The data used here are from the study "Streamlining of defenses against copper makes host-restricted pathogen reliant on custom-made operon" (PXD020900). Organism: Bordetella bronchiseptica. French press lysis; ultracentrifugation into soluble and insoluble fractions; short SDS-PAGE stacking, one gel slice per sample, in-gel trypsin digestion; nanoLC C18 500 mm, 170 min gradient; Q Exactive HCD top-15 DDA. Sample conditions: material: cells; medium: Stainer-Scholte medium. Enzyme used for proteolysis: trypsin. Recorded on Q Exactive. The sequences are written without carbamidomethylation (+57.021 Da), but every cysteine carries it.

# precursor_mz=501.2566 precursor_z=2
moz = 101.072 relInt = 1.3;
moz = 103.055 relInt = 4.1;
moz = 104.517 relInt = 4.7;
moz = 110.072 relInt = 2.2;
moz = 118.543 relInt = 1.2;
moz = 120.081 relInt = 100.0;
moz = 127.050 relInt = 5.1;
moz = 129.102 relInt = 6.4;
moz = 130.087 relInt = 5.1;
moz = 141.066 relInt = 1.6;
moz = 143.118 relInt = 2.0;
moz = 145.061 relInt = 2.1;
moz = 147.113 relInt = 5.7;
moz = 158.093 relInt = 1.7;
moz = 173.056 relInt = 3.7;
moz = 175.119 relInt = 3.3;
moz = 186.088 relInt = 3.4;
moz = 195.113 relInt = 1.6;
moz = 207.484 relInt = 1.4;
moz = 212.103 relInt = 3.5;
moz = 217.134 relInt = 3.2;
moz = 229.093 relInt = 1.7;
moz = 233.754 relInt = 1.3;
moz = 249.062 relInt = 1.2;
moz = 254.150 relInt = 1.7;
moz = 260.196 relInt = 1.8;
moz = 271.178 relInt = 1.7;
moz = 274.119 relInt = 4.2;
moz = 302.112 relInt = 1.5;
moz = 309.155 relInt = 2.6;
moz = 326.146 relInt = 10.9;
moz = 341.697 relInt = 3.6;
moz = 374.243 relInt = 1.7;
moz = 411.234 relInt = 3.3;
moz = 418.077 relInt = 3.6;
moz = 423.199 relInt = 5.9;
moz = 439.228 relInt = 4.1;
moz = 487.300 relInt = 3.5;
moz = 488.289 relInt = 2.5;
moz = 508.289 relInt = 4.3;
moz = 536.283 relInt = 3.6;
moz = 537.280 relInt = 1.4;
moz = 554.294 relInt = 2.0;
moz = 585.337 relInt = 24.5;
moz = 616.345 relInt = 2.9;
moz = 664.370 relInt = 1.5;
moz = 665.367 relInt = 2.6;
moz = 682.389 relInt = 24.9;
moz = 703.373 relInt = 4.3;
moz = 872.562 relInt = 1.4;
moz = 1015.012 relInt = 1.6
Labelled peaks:
ion	m/z
y1 +K	147.113
y2 +I	260.196
y3 +N	374.243
y4 +N	488.289
y5 +P	585.337
y6 +P	682.389
y6++	341.697
b2 +GD	173.056
y1-H2O	129.102
y1-NH3	130.087
y6-NH3	665.367
b3-H2O	302.112
a2	145.061
PP internal	195.113
PN internal	212.103
NN internal	229.093
PPN internal	309.155
PNN internal	326.146
PPNN internal	423.199
PNNI internal	439.228
PPNNI internal	536.283
immonium F	120.081
Best candidate: GDFPPNNIK, probability 0.99
Modified residues: none
Molecular formula: C45H68N12O14
Calculated monoisotopic mass: 1000.4978 Da
Protein match: Tripartite tricarboxylate transporter family receptor (L490_3794, A0ABR4RB56)
Taxon: Bordetella bronchiseptica
Stretches of unproven order: G1-D2